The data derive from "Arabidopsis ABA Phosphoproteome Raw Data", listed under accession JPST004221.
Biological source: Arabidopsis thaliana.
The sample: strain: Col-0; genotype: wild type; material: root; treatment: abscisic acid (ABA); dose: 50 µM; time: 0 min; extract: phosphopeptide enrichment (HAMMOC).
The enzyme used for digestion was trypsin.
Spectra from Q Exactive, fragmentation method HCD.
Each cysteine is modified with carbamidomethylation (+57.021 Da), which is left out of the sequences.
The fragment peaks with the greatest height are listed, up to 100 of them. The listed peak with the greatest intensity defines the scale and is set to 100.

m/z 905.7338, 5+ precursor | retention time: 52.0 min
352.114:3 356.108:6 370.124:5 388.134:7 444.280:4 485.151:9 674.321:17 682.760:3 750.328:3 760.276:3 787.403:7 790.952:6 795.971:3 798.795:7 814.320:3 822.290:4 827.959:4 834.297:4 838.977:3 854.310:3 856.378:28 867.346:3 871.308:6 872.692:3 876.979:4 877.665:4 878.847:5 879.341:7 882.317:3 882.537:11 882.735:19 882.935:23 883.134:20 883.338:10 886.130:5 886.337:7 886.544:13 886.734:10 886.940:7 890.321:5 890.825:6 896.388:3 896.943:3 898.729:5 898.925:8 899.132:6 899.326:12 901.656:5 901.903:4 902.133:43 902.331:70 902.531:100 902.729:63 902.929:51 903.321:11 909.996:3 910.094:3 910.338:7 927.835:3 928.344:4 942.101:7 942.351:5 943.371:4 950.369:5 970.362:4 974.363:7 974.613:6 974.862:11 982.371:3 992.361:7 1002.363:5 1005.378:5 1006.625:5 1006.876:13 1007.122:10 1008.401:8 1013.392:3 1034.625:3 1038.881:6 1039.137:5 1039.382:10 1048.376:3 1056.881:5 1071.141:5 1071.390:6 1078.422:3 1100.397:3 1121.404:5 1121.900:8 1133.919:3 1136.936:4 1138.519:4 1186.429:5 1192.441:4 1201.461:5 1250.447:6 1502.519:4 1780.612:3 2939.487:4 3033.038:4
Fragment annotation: {"b3-NH3": 356.108, "int. EEE-H2O": 370.124, "int. EEE": 388.134, "b4-NH3": 485.151, "y19 3+": 790.952, "y13 2+": 798.795, "y14-H3PO4 2+": 814.320, "y14-H2O 2+": 854.310, "b7-H2O": 871.308, "y21 3+": 876.979, "y15-H3PO4 2+": 878.847, "parent-H3PO4 5+": 886.130, "parent-H3PO4 5+ isotope": 886.337, "parent-H3PO4 5+ 2nd isotope": 886.544, "b14-H2O 2+": 890.321, "b14-NH3 2+": 890.825, "b14 2+": 899.326, "parent-H2O 5+": 902.133, "parent-NH3 5+": 902.331, "parent-NH3 5+ isotope": 902.531, "parent-NH3 5+ 2nd isotope": 902.729, "parent-NH3 5+ 3rd isotope": 902.929, "y22 3+": 909.996, "y22 3+ isotope": 910.338, "y15 2+": 927.835, "y15 2+ isotope": 928.344, "y16-H3PO4 2+": 943.371, "y16 2+": 992.361, "b16 2+": 1013.392, "y17-NH3 2+": 1048.376, "y17 2+": 1056.881, "y18 2+": 1121.404, "y18 2+ isotope": 1121.900, "b18-NH3 2+": 1133.919, "y19-H3PO4 2+": 1136.936, "y20-H3PO4 2+": 1201.461, "y20 2+": 1250.447, "b12-NH3": 1502.519, "b14-NH3": 1780.612}
Peptide candidates:
#1 QDEEEEEEEEKDYDVEEEEEEEEGHADS(+79.97)EEEDDKER, probability 90%
Mods: phosphorylation on S28; Chemical formula: C175H255N44O95P; Mass error: +2.5 ppm; Matched intensity: 56%; Backbone bonds with an ion: 9 of 35; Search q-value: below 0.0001; Neutral mass: 4523.633 Da